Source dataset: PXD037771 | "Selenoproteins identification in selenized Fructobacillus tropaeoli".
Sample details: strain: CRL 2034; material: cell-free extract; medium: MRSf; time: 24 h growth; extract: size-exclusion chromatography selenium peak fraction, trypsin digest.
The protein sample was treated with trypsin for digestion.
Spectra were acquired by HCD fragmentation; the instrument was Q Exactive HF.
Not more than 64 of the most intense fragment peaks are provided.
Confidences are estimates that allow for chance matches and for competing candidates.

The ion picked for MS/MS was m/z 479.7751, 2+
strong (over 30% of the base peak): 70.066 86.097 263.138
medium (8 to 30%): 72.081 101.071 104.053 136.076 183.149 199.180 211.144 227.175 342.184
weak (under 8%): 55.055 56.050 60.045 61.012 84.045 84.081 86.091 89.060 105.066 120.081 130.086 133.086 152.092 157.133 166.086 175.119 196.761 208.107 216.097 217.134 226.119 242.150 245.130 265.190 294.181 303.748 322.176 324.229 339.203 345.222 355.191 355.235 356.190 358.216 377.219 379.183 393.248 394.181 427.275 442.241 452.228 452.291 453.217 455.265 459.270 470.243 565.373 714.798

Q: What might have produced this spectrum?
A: LLQPIMPF
Match probability: 98%

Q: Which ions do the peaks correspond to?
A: 70.066 is Imm-P, 84.045 is Imm-Q-NH3, 86.097 is Imm-L/I, 101.071 is Imm-Q, 104.053 is Imm-M, 120.081 is Imm-F, 166.086 is y1, 183.149 is PI-CO internal, 199.180 is a2, 211.144 is PI internal, 226.119 is QP internal, 227.175 is b2, 242.150 is LQ internal, 245.130 is y2-H2O, 263.138 is y2, 339.203 is LQP internal, 342.184 is PIM internal, 355.235 is b3, 394.181 is y3, 452.291 is b4, 470.243 is QPIM internal, 565.373 is b5

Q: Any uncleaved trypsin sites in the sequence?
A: None.

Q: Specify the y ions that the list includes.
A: y1, y2 and y3.

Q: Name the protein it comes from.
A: Valine--tRNA ligase (valS, A0A3F3GZL7), residues 691 to 698.